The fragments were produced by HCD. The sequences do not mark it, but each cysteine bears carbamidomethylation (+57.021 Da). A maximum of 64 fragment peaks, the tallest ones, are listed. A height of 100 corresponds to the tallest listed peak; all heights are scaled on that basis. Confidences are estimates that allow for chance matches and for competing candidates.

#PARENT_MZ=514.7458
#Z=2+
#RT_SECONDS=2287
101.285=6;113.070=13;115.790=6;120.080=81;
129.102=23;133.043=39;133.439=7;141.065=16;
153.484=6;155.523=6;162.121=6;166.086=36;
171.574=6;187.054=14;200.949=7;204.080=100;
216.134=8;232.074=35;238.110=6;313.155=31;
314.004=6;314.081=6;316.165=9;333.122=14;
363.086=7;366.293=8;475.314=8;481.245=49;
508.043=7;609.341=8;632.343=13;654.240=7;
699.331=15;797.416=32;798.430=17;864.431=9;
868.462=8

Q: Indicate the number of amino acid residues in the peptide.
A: 9 amino acid residues.

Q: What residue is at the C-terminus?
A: F, that is, phenylalanine.

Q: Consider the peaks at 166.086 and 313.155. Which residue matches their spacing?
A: The spacing of 147.069 matches phenylalanine (F), whose residue mass is 147.068.

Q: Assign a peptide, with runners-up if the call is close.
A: {"CATSKPAFF": 0.99}

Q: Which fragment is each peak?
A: 204.08 = a2, 120.08 = imm F, 481.25 = y4, 133.04 = a1, 166.09 = y1, 232.07 = b2, 797.42 = y7, 313.16 = y2, 333.12 = b3, 316.17 = PAF internal, 216.13 = SK internal, 609.34 = y5, 868.46 = y8

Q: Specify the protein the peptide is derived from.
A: Annexin A1 (ANXA1, P04083), residues 270 to 278.